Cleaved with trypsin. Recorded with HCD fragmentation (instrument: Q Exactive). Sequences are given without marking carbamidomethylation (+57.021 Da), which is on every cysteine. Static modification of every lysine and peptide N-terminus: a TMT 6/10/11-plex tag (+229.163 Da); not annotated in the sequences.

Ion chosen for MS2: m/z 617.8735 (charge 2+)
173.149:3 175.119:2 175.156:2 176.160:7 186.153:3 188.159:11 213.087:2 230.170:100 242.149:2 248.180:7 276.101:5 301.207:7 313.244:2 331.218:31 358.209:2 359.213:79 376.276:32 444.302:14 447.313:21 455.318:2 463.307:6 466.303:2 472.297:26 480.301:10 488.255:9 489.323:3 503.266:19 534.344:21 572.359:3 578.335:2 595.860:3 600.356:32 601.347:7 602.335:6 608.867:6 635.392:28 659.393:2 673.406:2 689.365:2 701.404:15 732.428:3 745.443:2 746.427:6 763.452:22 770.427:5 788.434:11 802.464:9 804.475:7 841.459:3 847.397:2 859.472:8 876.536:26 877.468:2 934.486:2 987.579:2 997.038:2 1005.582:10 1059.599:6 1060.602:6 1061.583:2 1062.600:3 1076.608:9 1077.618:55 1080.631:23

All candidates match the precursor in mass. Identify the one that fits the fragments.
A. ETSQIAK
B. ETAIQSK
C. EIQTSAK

Option: C; peptide: EIQTSAK.

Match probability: 0.99
Fragment matches: {"cleaved tag": 230.17, "internal-IQ": 242.15, "a1": 331.22, "b1": 359.21, "y1": 376.28, "a2": 444.30, "y2": 447.31, "b2": 472.30, "y3": 534.34, "a3": 572.36, "b3": 600.36, "precursor-H2O^2": 608.87, "y4": 635.39, "a4": 673.41, "b4": 701.40, "y5-H2O": 745.44, "y5-NH3": 746.43, "y5": 763.45, "b5-H2O": 770.43, "b5": 788.43, "b6-H2O": 841.46, "b6": 859.47, "y6": 876.54}